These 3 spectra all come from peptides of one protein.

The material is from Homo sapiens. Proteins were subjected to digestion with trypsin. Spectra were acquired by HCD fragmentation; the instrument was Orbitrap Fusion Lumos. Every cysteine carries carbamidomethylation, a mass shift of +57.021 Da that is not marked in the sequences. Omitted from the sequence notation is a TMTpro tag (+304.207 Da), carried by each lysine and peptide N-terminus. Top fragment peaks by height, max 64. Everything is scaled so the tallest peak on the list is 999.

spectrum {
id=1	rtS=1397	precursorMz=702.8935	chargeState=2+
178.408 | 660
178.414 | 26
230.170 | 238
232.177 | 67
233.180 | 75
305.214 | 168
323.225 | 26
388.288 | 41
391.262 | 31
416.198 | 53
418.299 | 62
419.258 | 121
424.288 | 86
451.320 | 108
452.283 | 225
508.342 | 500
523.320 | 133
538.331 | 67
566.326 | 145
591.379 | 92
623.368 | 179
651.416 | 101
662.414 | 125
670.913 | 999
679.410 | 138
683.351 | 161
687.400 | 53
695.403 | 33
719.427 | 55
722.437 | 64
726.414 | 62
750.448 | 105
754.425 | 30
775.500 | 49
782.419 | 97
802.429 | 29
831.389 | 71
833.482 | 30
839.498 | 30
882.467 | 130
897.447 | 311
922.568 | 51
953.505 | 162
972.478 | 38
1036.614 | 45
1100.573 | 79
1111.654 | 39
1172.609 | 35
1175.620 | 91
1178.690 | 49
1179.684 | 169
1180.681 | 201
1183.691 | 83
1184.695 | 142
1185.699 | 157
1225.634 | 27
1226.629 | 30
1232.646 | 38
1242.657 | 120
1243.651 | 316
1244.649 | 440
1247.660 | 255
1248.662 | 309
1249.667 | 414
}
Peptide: FACVDGK 99%
Annotated peaks:
| m/z | ion |
|---|---|
| 451.320 | y1 +K |
| 508.342 | y2 +G |
| 623.368 | y3 +D |
| 722.437 | y4 +V |
| 882.467 | y5 +C |
| 953.505 | y6 +A |
| 452.283 | b1 +F |
| 523.320 | b2 +A |
| 683.351 | b3 +C |
| 782.419 | b4 +V |
| 897.447 | b5 +D |
| 424.288 | a1 |
| 754.425 | a4 |
| 305.214 | tag ion |

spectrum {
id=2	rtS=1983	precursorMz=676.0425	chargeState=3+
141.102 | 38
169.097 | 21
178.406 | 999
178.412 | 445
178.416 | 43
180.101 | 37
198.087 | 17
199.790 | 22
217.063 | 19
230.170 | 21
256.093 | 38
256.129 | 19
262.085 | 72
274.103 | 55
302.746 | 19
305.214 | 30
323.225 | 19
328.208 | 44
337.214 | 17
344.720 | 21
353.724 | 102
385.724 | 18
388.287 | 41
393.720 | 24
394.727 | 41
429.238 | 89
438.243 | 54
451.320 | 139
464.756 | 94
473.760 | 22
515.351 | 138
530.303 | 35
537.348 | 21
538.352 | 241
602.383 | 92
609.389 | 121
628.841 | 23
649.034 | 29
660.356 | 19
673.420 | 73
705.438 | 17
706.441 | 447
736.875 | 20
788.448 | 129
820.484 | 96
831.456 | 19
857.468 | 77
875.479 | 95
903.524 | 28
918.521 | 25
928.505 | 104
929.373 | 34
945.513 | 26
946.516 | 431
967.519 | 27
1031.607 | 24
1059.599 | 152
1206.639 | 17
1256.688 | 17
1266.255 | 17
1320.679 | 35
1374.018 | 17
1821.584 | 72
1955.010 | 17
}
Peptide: PISADSAIM(ox)NPASK 99%
Annotated peaks:
| m/z | ion |
|---|---|
| 451.320 | y1 +K |
| 538.352 | y2 +S |
| 609.389 | y3 +A |
| 706.441 | y4 +P |
| 353.724 | y4(2+) |
| 820.484 | y5 +N |
| 967.519 | y6 +M(ox) |
| 515.351 | b2 +PI |
| 602.383 | b3 +S |
| 673.420 | b4 +A |
| 788.448 | b5 +D |
| 875.479 | b6 +S |
| 946.516 | b7 +A |
| 1059.599 | b8 +I |
| 1206.639 | b9 +M(ox) |
| 1320.679 | b10 +N |
| 344.720 | y4-18(2+) |
| 903.524 | y6-64 |
| 857.468 | b6-18 |
| 928.505 | b7-18 |
| 1256.688 | b10-64 |
| 918.521 | a7 |
| 1031.607 | a8 |
| 141.102 | int. PA-28 |
| 169.097 | int. PA |
| 256.093 | int. SAD-18 |
| 256.129 | int. PAS |
| 262.085 | int. M(ox)N |
| 274.103 | int. SAD |
| 305.214 | tag ion |

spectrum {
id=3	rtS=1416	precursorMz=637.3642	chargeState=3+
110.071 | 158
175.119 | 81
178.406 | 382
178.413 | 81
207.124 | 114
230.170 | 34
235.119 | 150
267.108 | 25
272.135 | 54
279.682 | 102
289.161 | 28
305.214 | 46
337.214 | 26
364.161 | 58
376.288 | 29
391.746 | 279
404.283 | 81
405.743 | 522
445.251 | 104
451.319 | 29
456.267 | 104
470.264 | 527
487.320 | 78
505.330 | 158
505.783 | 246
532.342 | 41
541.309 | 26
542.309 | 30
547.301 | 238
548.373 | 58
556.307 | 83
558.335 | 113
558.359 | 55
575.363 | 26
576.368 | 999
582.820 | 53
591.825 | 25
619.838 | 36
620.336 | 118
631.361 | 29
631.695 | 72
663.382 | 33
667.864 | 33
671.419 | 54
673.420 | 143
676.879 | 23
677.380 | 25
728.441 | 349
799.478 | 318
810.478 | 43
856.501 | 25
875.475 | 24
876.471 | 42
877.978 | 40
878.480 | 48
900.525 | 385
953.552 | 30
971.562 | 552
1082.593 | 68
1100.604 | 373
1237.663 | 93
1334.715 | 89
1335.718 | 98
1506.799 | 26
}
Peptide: VTAPHEATAGIIGVNR 99%
Annotated peaks:
| m/z | ion |
|---|---|
| 175.119 | y1 +R |
| 289.161 | y2 +N |
| 445.251 | y4 +GV |
| 558.335 | y5 +I |
| 671.419 | y6 +I |
| 728.441 | y7 +G |
| 799.478 | y8 +A |
| 900.525 | y9 +T |
| 971.562 | y10 +A |
| 1100.604 | y11 +E |
| 1237.663 | y12 +H |
| 1334.715 | y13 +P |
| 667.864 | y13(2+) |
| 1506.799 | y15 +TA |
| 404.283 | b1 +V |
| 505.330 | b2 +T |
| 576.368 | b3 +A |
| 673.420 | b4 +P |
| 810.478 | b5 +H |
| 405.743 | b5(2+) |
| 470.264 | b6(2+) +E |
| 505.783 | b7(2+) +A |
| 556.307 | b8(2+) +T |
| 591.825 | b9(2+) +A |
| 620.336 | b10(2+) +G |
| 676.879 | b11(2+) +I |
| 272.135 | y2-17 |
| 541.309 | y5-17 |
| 953.552 | y10-18 |
| 1082.593 | y11-18 |
| 487.320 | b2-18 |
| 558.359 | b3-18 |
| 547.301 | b8-18(2+) |
| 582.820 | b9-18(2+) |
| 376.288 | a1 |
| 548.373 | a3 |
| 631.361 | parent-18(3+) |
| 631.695 | parent-17(3+) |
| 207.124 | int. PH-28 |
| 235.119 | int. PH |
| 267.108 | int. HE |
| 364.161 | int. PHE |
| 110.071 | imm H |
| 305.214 | tag ion |
| 677.380 | b11(2+)+i |
| 1335.718 | y13+i |

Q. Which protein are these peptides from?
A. Clathrin heavy chain 1 (CLTC, Q00610).